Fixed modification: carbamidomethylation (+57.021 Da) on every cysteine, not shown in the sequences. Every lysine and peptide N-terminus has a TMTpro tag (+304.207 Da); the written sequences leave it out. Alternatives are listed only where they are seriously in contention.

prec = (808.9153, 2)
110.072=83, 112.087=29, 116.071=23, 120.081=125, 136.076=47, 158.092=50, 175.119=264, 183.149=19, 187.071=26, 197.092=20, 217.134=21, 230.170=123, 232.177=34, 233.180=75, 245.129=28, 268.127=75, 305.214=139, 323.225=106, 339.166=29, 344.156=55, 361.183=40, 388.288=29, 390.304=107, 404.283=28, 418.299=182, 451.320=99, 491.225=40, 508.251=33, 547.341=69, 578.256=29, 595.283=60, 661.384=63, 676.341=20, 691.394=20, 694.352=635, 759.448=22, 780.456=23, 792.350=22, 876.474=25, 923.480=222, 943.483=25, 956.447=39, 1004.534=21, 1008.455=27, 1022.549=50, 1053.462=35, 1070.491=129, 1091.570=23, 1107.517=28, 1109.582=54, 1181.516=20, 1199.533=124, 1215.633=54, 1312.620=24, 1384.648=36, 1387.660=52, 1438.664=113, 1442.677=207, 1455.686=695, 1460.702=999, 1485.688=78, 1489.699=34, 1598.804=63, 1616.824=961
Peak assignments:
112.087	R-NH3 immonium
120.081	F immonium
158.092	y1-NH3
175.119	y1
305.214	cleaved tag
339.166	y6-NH3++
344.156	y3-NH3
361.183	y3
390.304	a1
418.299	b1
491.225	y4-NH3
508.251	y4
547.341	b2
578.256	y5-NH3
595.283	y5
661.384	b3
676.341	y6-H2O
694.352	y6
792.350	y7-NH3
923.480	b5
956.447	y8
1004.534	b6-H2O
1022.549	b6
1053.462	y9-NH3
1070.491	y9
1091.570	b7-H2O
1109.582	b7
1181.516	y10-H2O
1199.533	y10
1616.824	precursor
Match: IENFDVSFGER
Confidence: almost certain
Alternative assignments: none
Formula: C66[13C]7H110N16[15N]2O23
Calculated mass: 1615.8167 Da
Precursor error: -0.4 ppm
Cleavages seen: 8 of 10
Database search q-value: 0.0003
Neutral mass: 1615.816 Da

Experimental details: The sample was prepared from Python bivittatus. Experimental condition: material: heart ventricle tissue; mixed: pooled feeding timepoints (TMT multiplex). The digest was prepared with trypsin. Recorded on Q Exactive HF-X. Fragment m/z values are singly charged equivalents where a charge could be assigned, and as recorded otherwise.